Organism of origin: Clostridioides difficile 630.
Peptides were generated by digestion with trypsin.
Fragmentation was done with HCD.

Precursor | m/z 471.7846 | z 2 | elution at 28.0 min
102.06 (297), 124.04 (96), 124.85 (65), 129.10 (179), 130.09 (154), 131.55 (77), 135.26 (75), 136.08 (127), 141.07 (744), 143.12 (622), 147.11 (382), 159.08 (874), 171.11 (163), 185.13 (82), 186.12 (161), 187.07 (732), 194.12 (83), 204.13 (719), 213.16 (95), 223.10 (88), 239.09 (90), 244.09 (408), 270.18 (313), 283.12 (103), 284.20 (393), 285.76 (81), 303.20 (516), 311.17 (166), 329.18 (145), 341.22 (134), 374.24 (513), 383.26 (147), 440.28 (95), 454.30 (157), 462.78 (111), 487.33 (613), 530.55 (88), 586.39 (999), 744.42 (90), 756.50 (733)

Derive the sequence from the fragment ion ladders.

Precursor m/z 471.7846, charge 2+, neutral mass 941.555 Da.

Start at 19.018 (water plus a proton) and follow the y series from the C-terminus:
y1 147.11: +128.09 = K
y2 204.13: +57.02 = G
y3 303.20: +99.07 = V
y4 374.24: +71.04 = A
y5 487.33: +113.09 = L/I
y6 586.39: +99.06 = V
y8 756.50: +170.11 = a gap that could be A + V, or G + L/I
Delta mass, final y ion to intact peptide (MH+): 186.06 = a gap that could be W, or A + D, or E + G

In the b series, reading runs from the N-terminus and begins at a proton (1.007):
b? 187.07: +186.06 = a gap that could be W, or A + D, or E + G
b? 244.09: +57.02 = G

Across the two ladders, b 244.09 to the complement of y 586.39: 113.09 = L/I

Together the steps give (186.06 Da)GLVLAVGK, with each open stretch written as its mass. Mass does not tell L from I, so L stands for either.

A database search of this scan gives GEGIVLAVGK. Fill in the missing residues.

GE weighs 186.064, for the gap of 186.06.
The whole peptide comes to 941.555 Da, against 941.555 measured.

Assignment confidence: confident
Fragment annotation:
| m/z | ion |
|---|---|
| 147.11 | y1 |
| 204.13 | y2 |
| 303.20 | y3 |
| 374.24 | y4 |
| 487.33 | y5 |
| 586.39 | y6 |
| 756.50 | y8 |
| 187.07 | b2 |
| 244.09 | b3 |
| 129.10 | y1-18 |
| 130.09 | y1-17 |
| 186.12 | y2-18 |
| 159.08 | a2 |
| 462.78 | precursor-18^2+ |
| 143.12 | int. GI-28 |
| 171.11 | int. GI |
| 213.16 | int. IV |
| 270.18 | int. GIV |
| 284.20 | int. VLA |
| 341.22 | int. LAVG |
| 383.26 | int. GIVL |
| 102.06 | immonium E |